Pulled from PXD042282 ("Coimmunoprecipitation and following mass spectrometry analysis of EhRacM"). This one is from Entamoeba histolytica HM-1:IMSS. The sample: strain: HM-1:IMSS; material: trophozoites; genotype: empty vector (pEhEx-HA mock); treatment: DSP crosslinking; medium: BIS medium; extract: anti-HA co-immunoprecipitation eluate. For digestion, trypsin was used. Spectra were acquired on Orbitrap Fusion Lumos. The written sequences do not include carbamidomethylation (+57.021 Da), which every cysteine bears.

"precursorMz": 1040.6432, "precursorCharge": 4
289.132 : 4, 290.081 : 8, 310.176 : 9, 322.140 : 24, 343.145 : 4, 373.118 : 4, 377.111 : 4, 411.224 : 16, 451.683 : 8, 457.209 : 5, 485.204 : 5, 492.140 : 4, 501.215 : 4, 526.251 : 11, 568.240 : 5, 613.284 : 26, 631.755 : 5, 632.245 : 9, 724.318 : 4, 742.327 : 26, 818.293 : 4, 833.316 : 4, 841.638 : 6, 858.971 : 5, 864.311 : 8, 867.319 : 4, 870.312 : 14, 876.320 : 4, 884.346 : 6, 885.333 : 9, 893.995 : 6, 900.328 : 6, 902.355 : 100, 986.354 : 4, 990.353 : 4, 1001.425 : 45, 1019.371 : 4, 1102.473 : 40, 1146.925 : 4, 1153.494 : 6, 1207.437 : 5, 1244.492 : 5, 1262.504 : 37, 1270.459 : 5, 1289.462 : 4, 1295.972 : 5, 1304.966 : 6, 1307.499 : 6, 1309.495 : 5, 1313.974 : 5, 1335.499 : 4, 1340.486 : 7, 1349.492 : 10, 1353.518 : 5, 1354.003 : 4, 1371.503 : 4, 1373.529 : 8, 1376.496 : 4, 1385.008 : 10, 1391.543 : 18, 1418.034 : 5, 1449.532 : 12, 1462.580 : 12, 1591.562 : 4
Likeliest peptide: TGYYM[Oxidation]SNGECKPCTNHCSECSSAAECTVCESDTYK (99%)
PTMs: oxidation on M5; Monoisotopic mass: 4158.5410 Da; Precursor mass error: +0.6 ppm; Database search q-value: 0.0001; Measured neutral mass: 4158.544 Da
Matched peaks: 902.355 [y7+], 1001.425 [y8+], 1102.473 [y9+], 1262.504 [y10+], 742.327 [y6+], 613.284 [y5+], 322.140 [b3+], 1391.543 [y11+], 411.224 [y3+], 1462.580 [y12+], 1449.532 [b25++], 526.251 [y4+], 1349.492 [b23++], 1385.008 [b24++], 885.333 [y7-NH3+], 310.176 [y2+], 632.245 [b5+], 290.081 [internal EC], 451.683 [y7++], 1373.529 [y11-H2O+], 1340.486 [b23-H2O++], 1304.966 [b22-H2O++], 1307.499 [b11+], 884.346 [y7-H2O+], 631.755 [y10++], 1353.518 [y34+++], 457.209 [a4+], 1313.974 [b22++], 485.204 [b4+], 1270.459 [b21++], 1244.492 [y10-H2O+], 568.240 [b5-CH4SO+], 1418.034 [y24-H2O++], 492.140 [internal CESD], 818.293 [b20+++], 833.316 [b7+], 501.215 [y8++], 1019.371 [b9+], 1146.925 [b19++], 377.111 [internal CSE], 1376.496 [b24-NH3++], 876.320 [b22+++], 289.132 [internal CK], 724.318 [y6-H2O+]